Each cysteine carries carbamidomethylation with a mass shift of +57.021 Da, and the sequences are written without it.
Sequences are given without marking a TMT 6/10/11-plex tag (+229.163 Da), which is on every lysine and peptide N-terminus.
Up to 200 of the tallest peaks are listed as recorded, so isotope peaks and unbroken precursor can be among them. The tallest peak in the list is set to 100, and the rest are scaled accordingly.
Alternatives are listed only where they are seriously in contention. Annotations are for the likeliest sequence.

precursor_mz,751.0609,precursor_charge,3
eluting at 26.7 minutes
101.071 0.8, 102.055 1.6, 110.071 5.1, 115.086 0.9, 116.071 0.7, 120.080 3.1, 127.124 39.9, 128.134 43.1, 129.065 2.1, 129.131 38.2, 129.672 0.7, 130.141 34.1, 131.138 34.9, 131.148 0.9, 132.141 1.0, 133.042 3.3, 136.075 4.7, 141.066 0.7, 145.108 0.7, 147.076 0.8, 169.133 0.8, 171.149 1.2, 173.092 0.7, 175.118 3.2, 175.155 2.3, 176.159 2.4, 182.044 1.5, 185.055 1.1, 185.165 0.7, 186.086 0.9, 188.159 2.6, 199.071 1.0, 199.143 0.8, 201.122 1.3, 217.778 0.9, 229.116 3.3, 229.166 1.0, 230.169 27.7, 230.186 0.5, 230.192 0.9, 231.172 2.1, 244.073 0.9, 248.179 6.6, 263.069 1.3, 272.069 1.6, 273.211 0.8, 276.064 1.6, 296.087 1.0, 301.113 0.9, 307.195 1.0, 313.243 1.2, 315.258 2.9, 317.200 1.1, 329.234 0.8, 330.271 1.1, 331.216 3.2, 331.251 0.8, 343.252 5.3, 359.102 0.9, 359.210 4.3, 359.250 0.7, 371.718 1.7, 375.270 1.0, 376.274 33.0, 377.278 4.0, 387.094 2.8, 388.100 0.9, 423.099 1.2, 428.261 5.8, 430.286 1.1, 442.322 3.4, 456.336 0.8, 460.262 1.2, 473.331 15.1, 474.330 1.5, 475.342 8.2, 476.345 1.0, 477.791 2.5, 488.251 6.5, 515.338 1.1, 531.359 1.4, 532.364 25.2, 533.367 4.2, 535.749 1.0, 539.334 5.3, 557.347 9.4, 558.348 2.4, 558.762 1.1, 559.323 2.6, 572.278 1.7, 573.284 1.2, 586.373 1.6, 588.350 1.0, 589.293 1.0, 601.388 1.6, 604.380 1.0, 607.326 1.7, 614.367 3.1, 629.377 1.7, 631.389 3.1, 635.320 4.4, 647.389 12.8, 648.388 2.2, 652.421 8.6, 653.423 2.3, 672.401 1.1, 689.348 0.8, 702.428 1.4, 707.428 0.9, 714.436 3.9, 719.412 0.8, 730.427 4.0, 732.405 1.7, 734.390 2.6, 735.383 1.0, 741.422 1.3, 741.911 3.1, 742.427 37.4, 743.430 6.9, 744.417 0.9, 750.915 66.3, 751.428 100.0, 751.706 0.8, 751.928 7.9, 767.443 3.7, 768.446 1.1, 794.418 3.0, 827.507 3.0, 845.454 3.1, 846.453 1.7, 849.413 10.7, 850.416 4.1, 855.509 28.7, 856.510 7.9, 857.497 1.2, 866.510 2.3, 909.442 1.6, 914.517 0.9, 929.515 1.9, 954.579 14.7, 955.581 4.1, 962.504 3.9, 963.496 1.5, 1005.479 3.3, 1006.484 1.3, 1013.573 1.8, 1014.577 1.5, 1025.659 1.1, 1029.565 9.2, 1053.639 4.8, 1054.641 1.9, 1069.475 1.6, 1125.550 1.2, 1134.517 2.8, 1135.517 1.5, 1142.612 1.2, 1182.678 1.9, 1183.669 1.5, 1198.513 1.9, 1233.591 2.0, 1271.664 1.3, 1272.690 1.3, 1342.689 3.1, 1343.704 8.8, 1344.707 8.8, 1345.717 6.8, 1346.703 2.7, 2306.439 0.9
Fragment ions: 101.071 imm Q, 102.055 imm E, 127.124 reporter, 128.134 reporter, 129.131 reporter, 130.141 reporter, 131.138 reporter, 131.148 reporter, 132.141 reporter M+1, 133.042 imm C(cam), 171.149 internal-VV-CO, 186.086 internal-GQ, 199.143 internal-VV, 201.122 internal-VE-CO, 229.116 internal-VE, 230.169 intact tag, 231.172 intact tag M+1, 263.069 internal-DM(ox), 276.064 internal-CD, 301.113 internal-DGQ, 315.258 a_1, 343.252 b_1, 359.250 y_1-NH3, 376.274 y_1, 377.278 y_1 M+1, 423.099 internal-CDM(ox), 442.322 b_2, 475.342 y_2, 476.345 y_2 M+1, 515.338 y_3-NH3, 532.364 y_3, 533.367 y_3 M+1, 539.334 b_3-H2O, 557.347 b_3, 558.348 b_3 M+1, 586.373 a_4, 614.367 b_4, 629.377 y_4-H2O, 647.389 y_4, 648.388 y_4 M+1, 714.436 a_5, 730.427 y_5-CH4SO, 742.427 b_5, 743.430 b_5 M+1, 794.418 y_5, 845.454 y_6-CH4SO, 846.453 y_6-CH4SO M+1, 855.509 b_6, 856.510 b_6 M+1, 909.442 y_6, 954.579 b_7, 955.581 b_7 M+1, 1005.479 y_7-CH4SO, 1006.484 y_7-CH4SO M+1, 1053.639 b_8, 1054.641 b_8 M+1, 1069.475 y_7, 1134.517 y_8-CH4SO, 1135.517 y_8-CH4SO M+1, 1182.678 b_9, 1198.513 y_8, 1233.591 y_9-CH4SO
Putative IDs:
1. LVDGQLVVECDM(ox)N(deam)GVK [99%]
Theoretical neutral mass: 2250.1642 Da | Mass error: -1.5 ppm | Matched intensity: 55% | Protein match: Fatty acid binding protein 5 (FABP5, A0A1D5PPQ2) | Taxon: Gallus gallus | Neutral mass: 2250.161 Da | Order taken from the database: none

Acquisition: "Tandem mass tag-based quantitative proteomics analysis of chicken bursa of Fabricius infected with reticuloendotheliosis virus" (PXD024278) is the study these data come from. The analysed material came from Gallus gallus. The sample: strain: specific-pathogen-free chicken; material: bursa of Fabricius; fraction: 5. Digest: trypsin. Note that the data were acquired on Q Exactive Plus with HCD fragmentation.